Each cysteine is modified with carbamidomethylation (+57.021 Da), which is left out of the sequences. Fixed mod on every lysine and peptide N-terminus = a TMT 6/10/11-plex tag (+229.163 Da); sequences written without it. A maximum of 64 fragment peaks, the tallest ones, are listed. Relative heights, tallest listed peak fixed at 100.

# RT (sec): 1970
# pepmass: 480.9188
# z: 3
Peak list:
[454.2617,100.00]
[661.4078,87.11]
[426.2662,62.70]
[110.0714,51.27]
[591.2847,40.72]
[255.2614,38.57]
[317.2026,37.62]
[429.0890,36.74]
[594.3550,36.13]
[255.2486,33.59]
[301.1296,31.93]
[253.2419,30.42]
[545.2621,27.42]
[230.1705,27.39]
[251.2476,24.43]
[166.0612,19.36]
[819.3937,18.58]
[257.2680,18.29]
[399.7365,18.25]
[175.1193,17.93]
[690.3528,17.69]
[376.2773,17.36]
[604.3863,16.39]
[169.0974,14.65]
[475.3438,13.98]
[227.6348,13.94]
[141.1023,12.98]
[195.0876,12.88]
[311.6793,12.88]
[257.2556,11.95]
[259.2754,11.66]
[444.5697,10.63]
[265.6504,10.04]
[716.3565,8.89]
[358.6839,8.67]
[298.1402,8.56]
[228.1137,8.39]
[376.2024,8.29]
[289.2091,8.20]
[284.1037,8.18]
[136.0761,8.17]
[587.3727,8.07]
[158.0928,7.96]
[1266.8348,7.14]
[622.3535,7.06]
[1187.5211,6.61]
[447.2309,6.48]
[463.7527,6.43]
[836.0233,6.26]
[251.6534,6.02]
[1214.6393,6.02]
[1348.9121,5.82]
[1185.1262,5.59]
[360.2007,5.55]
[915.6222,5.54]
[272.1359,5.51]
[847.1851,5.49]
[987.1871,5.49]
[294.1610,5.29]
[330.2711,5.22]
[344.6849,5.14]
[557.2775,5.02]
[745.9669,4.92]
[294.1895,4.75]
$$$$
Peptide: SHPAEVGSSANR 99%
Modified residues: only the fixed ones | Molecular formula: C56[13C]4H98N19[15N]O21 | Theoretical neutral mass: 1439.7320 Da | Precursor error: +1.8 ppm | Share of listed intensity explained: 43% | Cleavages seen: 8 of 11 | From protein: NADH:ubiquinone oxidoreductase subunit V3 (A0A3Q2CRY7) | Protein's organism: Cyprinodon variegatus | Observed mass: 1439.735 Da | Cleavage: one end was not made by the enzyme | Stretches of unproven order: P3-A4, G7-S8, A10-N11
Ion assignments:
| m/z | ion |
|---|---|
| 110.0714 | imm. H |
| 158.0928 | y1-17 |
| 175.1193 | y1 |
| 227.6348 | b2(2+) |
| 230.1705 | intact tag |
| 272.1359 | y2-17 |
| 289.2091 | a1 |
| 298.1402 | PAE internal |
| 311.6793 | b4(2+) |
| 317.2026 | b1 |
| 360.2007 | y3 |
| 376.2024 | b5(2+) |
| 426.2662 | a2 |
| 447.2309 | y4 |
| 454.2617 | b2 |
| 591.2847 | y6 |
| 594.3550 | a4 |
| 622.3535 | b4 |
| 690.3528 | y7 |
| 819.3937 | y8 |

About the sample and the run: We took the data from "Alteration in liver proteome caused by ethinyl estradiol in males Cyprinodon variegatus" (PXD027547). Derived from Cyprinodon variegatus. Recorded for this sample: run type: fraction series; material: liver; sex: male; TMT mix: 5 ethinyl estradiol 100 ng/L pools and 5 solvent control (DMSO) pools; time: 7 days exposure. The peptides come from proteins digested with trypsin. Which instrument? LTQ Orbitrap Elite.